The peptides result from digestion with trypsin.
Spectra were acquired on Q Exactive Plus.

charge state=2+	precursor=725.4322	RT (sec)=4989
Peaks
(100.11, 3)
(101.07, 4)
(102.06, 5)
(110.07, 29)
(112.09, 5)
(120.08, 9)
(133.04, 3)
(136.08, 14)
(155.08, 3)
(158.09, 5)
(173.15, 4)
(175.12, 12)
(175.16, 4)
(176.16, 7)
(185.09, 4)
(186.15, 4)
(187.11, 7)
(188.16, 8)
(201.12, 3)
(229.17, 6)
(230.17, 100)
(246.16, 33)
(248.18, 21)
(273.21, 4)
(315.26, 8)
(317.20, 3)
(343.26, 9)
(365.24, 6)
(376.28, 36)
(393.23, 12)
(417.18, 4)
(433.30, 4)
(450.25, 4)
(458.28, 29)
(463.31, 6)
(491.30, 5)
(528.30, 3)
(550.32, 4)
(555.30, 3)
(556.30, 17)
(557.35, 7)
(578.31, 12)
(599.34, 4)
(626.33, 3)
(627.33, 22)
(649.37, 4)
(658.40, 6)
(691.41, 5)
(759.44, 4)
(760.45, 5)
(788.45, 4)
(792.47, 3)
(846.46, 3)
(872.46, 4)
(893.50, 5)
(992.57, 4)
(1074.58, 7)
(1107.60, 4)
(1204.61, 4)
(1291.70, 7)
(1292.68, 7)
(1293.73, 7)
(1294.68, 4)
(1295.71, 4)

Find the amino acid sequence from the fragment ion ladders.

The precursor at m/z 725.4322, charge 2+, has a neutral mass of 1448.850 Da.

y series read C-terminus first; origin at water plus a proton (19.018):
y1 376.28: +357.26 = K(+229.16)
y2 491.30: +115.02 = D
y4 691.41: +200.11 = a gap consistent with L/I + S, or T + V
y5 792.47: +101.06 = T
y6 893.50: +101.03 = T
y7 992.57: +99.07 = V
y8 1107.60: +115.03 = D
From the final y ion to the whole peptide (MH+): 342.26 = L/I with the terminal +229.16

Here is the b series, read from the N-terminus and starting from a proton (1.007):
b1 343.26: +342.25 = L/I with the terminal +229.16
b2 458.28: +115.02 = D
b3 557.35: +99.07 = V
b4 658.40: +101.05 = T
b5 759.44: +101.04 = T
b6 846.46: +87.02 = S
b8 1074.58: +228.12 = a gap consistent with D + L/I, or E + V
From the last b ion to the whole peptide (MH+ - H2O): 357.27 = K(+229.16)

Joining the ladders at b 846.46 and y 491.30: 113.10 = L/I

The matched sequence, [TMT6plex]-LDVTTSIDK[TMT6plex], has a theoretical mass of 1448.849 Da. The steps do not tell L from I, so the letters chosen there are not shown by the ladders.

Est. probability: 99%
Identified fragments:
230.17: whole tag
315.26: a1
343.26: b1
376.28: y1
458.28: b2
491.30: y2
557.35: b3
658.40: b4
691.41: y4
759.44: b5
792.47: y5
846.46: b6
893.50: y6
992.57: y7
1074.58: b8
1107.60: y8